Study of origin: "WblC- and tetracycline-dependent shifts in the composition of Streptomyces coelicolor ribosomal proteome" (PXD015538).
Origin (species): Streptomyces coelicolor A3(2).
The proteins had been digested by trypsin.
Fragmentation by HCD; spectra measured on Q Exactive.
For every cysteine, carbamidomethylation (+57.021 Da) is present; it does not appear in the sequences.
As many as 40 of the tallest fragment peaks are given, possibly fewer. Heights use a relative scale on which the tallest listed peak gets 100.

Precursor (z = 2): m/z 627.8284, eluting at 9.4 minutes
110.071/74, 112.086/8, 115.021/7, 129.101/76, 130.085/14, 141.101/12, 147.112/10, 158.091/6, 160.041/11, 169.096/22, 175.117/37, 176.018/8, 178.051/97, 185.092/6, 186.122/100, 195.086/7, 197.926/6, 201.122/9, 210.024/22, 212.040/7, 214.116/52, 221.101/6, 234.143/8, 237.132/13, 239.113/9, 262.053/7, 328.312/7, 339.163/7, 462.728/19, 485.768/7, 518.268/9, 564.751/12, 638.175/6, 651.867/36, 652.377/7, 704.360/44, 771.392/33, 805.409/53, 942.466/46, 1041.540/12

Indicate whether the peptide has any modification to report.
Negative.

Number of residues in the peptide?
13 residues long.

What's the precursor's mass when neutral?
Applying (m/z − 1.00728) × 2 yields 1253.642 Da.

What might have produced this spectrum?
NVVHTSVGGTGAR
Probability: 99%

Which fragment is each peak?
110.07: imm H
112.09: imm R-NH3
158.09: y1-NH3
175.12: y1
186.12: a2
214.12: b2
221.10: HT-H2O internal
237.13: VH internal
239.11: HT internal
462.73: y10-H2O(2+)
518.27: y6
704.36: y8
805.41: y9
942.47: y10
1041.54: y11

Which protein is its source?
Secreted protein (SCO2892, Q9KZR1), residues 95 to 107.

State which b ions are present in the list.
b2.